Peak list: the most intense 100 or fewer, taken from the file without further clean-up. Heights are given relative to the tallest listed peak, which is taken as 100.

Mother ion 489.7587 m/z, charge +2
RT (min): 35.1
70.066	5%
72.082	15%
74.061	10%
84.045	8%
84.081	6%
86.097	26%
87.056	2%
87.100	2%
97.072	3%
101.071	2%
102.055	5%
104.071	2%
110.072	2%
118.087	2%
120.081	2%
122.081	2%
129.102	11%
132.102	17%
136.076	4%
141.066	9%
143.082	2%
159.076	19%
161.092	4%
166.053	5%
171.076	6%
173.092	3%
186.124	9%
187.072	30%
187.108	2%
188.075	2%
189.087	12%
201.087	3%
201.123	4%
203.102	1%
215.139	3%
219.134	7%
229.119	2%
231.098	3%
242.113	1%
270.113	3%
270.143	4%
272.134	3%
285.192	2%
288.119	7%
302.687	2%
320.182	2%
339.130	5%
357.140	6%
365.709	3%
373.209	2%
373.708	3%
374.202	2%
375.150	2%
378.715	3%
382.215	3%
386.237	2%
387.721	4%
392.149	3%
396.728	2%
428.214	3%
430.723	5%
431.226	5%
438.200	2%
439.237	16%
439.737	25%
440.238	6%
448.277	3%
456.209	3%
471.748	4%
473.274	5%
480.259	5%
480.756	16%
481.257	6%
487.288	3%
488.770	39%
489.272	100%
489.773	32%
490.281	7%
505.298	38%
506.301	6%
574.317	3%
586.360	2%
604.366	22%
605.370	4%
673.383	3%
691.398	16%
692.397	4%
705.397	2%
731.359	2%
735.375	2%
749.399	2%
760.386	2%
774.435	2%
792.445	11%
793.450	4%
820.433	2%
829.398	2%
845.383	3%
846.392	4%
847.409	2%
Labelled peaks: imm V = 72.082; imm T = 74.061; imm E-H2O = 84.045; imm K-NH3 = 84.081; imm L/I = 86.097; imm L/I M+1 = 87.100; imm E = 102.055; y1 = 132.102; a2 = 159.076; internal-TS-CO = 161.092; internal-TS-H2O = 171.076; internal-GK = 186.124; b2 = 187.072; internal-SV = 187.108; b2 M+1 = 188.075; internal-TS = 189.087; y2-H2O = 201.123; internal-ET-CO = 203.102; y2 = 219.134; internal-ET = 231.098; internal-VGK = 285.192; b3 = 288.119; y6++ = 302.687; y3 = 320.182; b4-H2O = 357.140; internal-GKTS = 374.202; b4 = 375.150; y8-H2O++ = 387.721; y8++ = 396.728; y4 = 448.277; b5-H2O = 456.209; precursor-H2O++ = 480.756; precursor-H2O++ M+1 = 481.257; y5-H2O = 487.288; y5 = 505.298; y5 M+1 = 506.301; y6-H2O = 586.360; y6 = 604.366; y6 M+1 = 605.370; y7-H2O = 673.383; y7 = 691.398; y7 M+1 = 692.397; b8 = 760.386; y8-H2O = 774.435; y8 = 792.445; y8 M+1 = 793.450; b9-H2O = 829.398; b9 = 847.409
Suggested sequence: GETSVGKTSL
Reliability: very strong
Formula: C40H71N11O17
Precursor error: -0.1 ppm
Bonds covered: 8 of 9
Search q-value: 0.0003
Protein match: Midasin (MDN1, Q9NU22)
Protein positions: 1084-1093
Organism: Homo sapiens
Precursor neutral mass: 977.503 Da

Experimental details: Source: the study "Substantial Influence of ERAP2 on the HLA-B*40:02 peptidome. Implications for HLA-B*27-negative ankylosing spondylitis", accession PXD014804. The sample is from Homo sapiens. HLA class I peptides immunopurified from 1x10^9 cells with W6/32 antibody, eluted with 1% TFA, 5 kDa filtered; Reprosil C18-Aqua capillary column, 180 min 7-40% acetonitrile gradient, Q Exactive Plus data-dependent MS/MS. The sample: strain: HMy2.C1R transfected with HLA-B*40:02; material: B lymphoblastoid cells; extract: HLA class I-bound peptides (W6/32 immunoaffinity, acid elution). The spectra come from peptides that were not subjected to protease digestion. Fragmentation type: HCD.